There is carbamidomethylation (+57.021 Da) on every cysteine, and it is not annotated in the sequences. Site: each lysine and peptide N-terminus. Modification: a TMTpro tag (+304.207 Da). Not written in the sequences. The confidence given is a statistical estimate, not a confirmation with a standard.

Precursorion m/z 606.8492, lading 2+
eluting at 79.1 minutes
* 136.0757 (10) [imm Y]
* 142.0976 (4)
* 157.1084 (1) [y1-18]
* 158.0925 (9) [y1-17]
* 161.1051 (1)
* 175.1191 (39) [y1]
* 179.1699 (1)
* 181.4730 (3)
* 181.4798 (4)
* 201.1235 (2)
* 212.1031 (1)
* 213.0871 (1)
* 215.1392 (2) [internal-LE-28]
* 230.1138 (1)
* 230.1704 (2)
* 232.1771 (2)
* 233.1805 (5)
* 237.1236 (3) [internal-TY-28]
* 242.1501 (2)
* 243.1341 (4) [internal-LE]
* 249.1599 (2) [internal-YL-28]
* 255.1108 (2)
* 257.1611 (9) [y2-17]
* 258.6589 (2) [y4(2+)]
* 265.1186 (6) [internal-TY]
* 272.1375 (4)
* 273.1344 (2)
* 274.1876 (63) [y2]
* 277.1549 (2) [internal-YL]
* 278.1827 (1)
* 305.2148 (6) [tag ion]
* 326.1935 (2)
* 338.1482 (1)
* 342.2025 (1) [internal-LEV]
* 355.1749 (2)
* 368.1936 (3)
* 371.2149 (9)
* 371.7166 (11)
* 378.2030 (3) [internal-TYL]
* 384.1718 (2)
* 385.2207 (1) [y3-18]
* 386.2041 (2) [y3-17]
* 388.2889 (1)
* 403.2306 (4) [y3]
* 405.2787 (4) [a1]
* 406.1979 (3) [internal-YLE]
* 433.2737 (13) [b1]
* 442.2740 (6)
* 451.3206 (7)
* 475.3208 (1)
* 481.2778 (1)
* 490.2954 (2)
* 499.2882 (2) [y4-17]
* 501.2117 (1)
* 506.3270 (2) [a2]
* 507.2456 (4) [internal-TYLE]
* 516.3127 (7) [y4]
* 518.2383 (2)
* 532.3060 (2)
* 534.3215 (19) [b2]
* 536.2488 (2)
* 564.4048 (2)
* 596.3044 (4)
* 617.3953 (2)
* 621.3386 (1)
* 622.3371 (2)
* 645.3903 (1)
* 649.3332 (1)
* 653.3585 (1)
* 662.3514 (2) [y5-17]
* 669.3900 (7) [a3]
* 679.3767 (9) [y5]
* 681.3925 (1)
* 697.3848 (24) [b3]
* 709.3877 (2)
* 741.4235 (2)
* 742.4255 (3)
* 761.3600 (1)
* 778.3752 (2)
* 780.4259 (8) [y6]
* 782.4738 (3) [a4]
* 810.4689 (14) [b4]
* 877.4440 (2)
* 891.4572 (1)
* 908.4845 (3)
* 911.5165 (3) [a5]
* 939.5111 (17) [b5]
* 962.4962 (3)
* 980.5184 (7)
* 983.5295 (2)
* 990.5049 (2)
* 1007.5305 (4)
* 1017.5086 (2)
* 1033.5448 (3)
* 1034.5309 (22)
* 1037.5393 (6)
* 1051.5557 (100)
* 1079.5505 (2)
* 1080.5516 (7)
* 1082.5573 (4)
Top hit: QTYLEVR
Reliability: 0.99
Elemental formula: C48[13C]7H90N12[15N]2O16
Calculated monoisotopic mass: 1211.6835 Da
Mass error: +0.3 ppm
Matched intensity: 52%
Source protein: Rho guanine nucleotide exchange factor 33 (ARHGEF33, A8MVX0)
Location: 774-780
Taxon: Homo sapiens

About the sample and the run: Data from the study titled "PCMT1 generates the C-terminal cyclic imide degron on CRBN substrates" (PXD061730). Organisms in this study: Homo sapiens and Mus musculus. Experimental condition: run type: fraction series; material: hippocampus; tmt channels: wild type and Crbn knockout mice (4 each); fraction: 4. The protein sample was treated with trypsin for digestion. Setup: Orbitrap Eclipse, HCD.